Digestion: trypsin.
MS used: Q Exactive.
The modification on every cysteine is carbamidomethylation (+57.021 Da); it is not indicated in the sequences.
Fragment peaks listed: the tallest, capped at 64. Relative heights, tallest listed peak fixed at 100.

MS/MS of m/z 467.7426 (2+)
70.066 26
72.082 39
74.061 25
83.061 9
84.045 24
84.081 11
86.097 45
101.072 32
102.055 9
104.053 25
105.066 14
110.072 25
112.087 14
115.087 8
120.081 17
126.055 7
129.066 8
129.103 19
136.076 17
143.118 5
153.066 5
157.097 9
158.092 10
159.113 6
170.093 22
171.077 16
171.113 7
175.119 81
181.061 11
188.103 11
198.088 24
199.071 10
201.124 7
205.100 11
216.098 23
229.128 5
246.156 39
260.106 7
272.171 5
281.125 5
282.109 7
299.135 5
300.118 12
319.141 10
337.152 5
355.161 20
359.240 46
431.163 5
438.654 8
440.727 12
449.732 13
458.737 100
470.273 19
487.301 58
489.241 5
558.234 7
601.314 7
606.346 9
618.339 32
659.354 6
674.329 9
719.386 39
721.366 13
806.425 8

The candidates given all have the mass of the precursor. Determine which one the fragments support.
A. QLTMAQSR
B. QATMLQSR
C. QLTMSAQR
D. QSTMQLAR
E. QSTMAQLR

QSTMQLAR, candidate D. b and y ions matched: 2 for A, 2 for B, 2 for C, 8 for D and 6 for E.

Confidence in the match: firm
Marked peaks: imm(T) (74.06), imm(Q-NH3) (84.05), imm(L/I) (86.10), a1 (101.07), imm(M) (104.05), imm(R-NH3) (112.09), y1-NH3 (158.09), y1 (175.12), a2 (188.10), b2-H2O (198.09), b2-NH3 (199.07), b2 (216.10), y2-NH3 (229.13), y2 (246.16), int(MQ) (260.11), b3-H2O (299.14), b3-NH3 (300.12), y3 (359.24), b4-NH3 (431.16), precursor-H2O^2+ (458.74), y4-NH3 (470.27), y4 (487.30), b5-H2O (558.23), y5-NH3 (601.31), y5 (618.34), y6 (719.39), y7 (806.43)